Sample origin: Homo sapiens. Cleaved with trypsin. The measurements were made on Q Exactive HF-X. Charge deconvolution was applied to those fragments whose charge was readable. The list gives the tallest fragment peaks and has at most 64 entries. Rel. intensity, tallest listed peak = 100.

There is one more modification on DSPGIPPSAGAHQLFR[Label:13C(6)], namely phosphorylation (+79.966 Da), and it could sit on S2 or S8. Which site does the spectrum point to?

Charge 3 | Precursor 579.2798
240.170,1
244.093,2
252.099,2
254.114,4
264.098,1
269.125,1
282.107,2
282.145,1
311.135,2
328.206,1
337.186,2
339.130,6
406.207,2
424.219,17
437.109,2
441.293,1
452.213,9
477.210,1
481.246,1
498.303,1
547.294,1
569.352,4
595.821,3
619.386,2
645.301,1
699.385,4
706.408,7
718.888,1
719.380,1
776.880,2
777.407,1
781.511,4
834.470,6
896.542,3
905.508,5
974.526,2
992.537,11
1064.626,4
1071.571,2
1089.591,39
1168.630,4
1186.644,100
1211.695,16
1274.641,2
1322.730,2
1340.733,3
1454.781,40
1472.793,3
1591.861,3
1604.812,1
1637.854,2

The position is S2, as in DS[Phospho]PGIPPSAGAHQLFR[Label:13C(6)]. Evidence: y9 at 992.537, y10 at 1089.591 and y11 at 1186.644. Fits S2. Does not fit S8.

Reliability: near certain, 99%
Marked peaks: b3-98 282.107 | internal PPS 282.145 | y2 328.206 | b4-98 339.130 | b4 437.109 | y3 441.293 | b5-98 452.213 | y4 569.352 | y5 706.408 | y14-17^2 718.888 | y7 834.470 | y8 905.508 | y9-18 974.526 | y9 992.537 | y10-18 1071.571 | y10 1089.591 | y11-18 1168.630 | y11 1186.644